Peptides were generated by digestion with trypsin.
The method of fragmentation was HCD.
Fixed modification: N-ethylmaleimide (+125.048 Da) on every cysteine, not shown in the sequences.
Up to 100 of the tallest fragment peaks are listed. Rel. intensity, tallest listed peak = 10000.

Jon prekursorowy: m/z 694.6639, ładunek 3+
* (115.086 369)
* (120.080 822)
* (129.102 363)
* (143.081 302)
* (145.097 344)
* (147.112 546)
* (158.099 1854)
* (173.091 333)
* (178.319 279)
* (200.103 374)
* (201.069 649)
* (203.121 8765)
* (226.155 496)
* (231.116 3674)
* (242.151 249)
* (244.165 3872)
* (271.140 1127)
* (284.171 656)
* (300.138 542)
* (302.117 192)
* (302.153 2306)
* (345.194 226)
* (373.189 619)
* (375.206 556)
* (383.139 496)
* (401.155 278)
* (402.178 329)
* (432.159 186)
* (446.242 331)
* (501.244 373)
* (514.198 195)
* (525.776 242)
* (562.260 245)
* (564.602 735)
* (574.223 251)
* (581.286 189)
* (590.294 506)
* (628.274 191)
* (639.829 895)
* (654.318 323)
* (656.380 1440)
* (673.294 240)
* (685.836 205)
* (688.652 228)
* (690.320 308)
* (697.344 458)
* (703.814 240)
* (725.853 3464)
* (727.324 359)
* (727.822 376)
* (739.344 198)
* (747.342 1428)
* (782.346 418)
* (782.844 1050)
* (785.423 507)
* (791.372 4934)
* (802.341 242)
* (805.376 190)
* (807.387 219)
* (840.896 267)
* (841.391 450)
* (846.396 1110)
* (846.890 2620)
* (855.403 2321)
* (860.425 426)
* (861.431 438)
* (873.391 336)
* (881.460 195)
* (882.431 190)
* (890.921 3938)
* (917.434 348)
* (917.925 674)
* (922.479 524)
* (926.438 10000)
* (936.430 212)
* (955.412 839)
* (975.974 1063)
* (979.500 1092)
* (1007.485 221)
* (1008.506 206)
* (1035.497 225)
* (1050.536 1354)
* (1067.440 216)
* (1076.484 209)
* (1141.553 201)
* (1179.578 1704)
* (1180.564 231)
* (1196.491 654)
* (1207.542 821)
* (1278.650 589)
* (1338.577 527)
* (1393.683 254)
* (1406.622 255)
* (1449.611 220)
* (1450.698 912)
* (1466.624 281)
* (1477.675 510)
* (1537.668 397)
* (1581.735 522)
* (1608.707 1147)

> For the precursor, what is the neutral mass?
That works out to 2080.970 Da: (m/z − 1.00728) × 3.

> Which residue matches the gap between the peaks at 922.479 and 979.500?
Difference 57.021, in line with glycine (G) (residue mass 57.021).

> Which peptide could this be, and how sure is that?
MVAAQMGDVEAGHEPLAMPK
Estimated probability: 0.99

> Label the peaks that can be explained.
- AA-28 internal, 115.086
- y1-18, 129.102
- AA internal, 143.081
- y1, 147.112
- AQ internal, 200.103
- a2, 203.121
- y2-18, 226.155
- b2, 231.116
- VAA internal, 242.151
- y2, 244.165
- AAQ internal, 271.140
- AMP internal, 300.138
- b3, 302.153
- a4, 345.194
- b4, 373.189
- y3, 375.206
- AAQM internal, 402.178
- y4, 446.242
- b5, 501.244
- y10(2+), 525.776
- y11-18(2+), 581.286
- y11(2+), 590.294
- y12(2+), 639.829
- y6, 656.380
- y13(2+), 697.344
- y14(2+), 725.853
- y7, 785.423
- y15(2+), 791.372
- y16-18(2+), 846.396
- y16-17(2+), 846.890
- y16(2+), 855.403
- y17(2+), 890.921
- y18-18(2+), 917.434
- y18-17(2+), 917.925
- y8, 922.479
- y18(2+), 926.438
- y19(2+), 975.974
- y9, 979.500
- y10, 1050.536
- y11, 1179.578
- y12, 1278.650
- y13, 1393.683
- y14, 1450.698
- y15, 1581.735
Apparently also in the isolation window: ATCVQTDNDFLGGAYDHK [z=3] - b2 173.091, y2 284.171, y4 562.260, b5 628.274, y6 690.320, y7 747.342, y8 860.425